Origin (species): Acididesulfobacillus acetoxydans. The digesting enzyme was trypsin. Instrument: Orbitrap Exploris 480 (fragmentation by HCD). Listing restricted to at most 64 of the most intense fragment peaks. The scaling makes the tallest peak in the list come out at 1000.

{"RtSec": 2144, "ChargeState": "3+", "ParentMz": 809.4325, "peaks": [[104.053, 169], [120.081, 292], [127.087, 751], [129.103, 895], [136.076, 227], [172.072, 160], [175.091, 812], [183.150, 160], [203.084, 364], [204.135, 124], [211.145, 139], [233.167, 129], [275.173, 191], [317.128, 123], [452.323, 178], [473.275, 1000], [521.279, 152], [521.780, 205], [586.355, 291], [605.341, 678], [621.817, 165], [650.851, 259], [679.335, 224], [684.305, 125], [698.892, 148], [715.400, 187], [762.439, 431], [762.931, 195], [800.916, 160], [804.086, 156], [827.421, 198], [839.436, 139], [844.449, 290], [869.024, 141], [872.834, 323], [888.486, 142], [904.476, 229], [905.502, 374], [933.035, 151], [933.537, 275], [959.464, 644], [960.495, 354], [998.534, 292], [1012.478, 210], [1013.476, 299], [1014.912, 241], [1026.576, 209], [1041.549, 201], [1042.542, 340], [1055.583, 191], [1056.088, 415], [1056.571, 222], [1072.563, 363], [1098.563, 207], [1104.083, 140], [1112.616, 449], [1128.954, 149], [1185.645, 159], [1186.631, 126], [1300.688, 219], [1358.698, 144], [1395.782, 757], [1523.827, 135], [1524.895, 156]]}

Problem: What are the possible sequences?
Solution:
* AMNGGMELVKPLLLDEELPTAGK 99%

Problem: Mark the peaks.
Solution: 204.135 (y2 +GK), 275.173 (y3 +A), 473.275 (y5 +PT), 586.355 (y6 +L), 715.400 (y7 +E), 844.449 (y8 +E), 959.464 (y9 +D), 1072.563 (y10 +L), 1185.645 (y11 +L), 1395.782 (y13 +PL), 762.439 (y14^2 +K), 933.035 (y17^2 +ELV), 1055.583 (y20^2 +GGM), 1112.616 (y21^2 +N), 203.084 (b2 +AM), 317.128 (b3 +N), 129.103 (y1-18), 827.421 (y8-17), 1104.083 (y21-17^2), 1013.476 (b10-18), 175.091 (a2), 172.072 (internal-NG), 183.150 (internal-PL-28), 211.145 (internal-PL), 452.323 (internal-KPLL), 104.053 (immonium M), 933.537 (y17^2 13C), 1056.088 (y20^2 13C)

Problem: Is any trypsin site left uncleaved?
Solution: None were missed.

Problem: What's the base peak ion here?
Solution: m/z 473.275 corresponds to y5, i.e. the last 5 residues (PTAGK), charge 1+.

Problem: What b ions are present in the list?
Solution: b2 and b3.

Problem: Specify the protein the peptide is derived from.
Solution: Dimethylamine corrinoid protein 1 (DEACI_1254, A0A8S0WWY6), residues 69 to 91.